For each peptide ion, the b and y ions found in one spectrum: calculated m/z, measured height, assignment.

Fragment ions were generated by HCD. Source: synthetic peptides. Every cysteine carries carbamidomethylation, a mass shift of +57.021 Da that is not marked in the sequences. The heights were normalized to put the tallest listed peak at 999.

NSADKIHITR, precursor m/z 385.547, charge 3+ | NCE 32
175.119   999 y1
263.658   213 y4 2+
276.167   219 y2
320.200   88 y5 2+
384.248   137 y6 2+
389.251   683 y3
441.761   160 y7 2+
477.280   176 y8 2+
520.796   159 y9 2+
526.310   974 y4
639.394   501 y5
767.489   57 y6
882.516   114 y7

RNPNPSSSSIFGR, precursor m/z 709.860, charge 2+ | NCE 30
175.119   714 y1
271.151   894 b2
379.209   149 y3
482.247   857 b4
574.788   121 y11 2+
666.332   161 b6
753.364   149 b7
927.428   174 b9
937.474   847 y9
1040.512   467 b10
1148.569   999 y11
1187.580   227 b11
1244.602   419 b12
1262.612   832 y12

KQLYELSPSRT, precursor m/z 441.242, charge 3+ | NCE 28
120.066   8 y1
230.629   403 y4 2+
257.161   17 b2
267.158   1 b4 2+
274.145   101 y5 2+
276.167   8 y2
330.687   3 y6 2+
331.679   29 b5 2+
363.199   112 y3
370.245   65 b3
431.737   51 b7 2+
460.251   999 y4
533.308   89 b4
547.283   349 y5
660.367   63 y6
662.351   329 b5
775.435   154 b6
789.410   5 y7
862.467   19 b7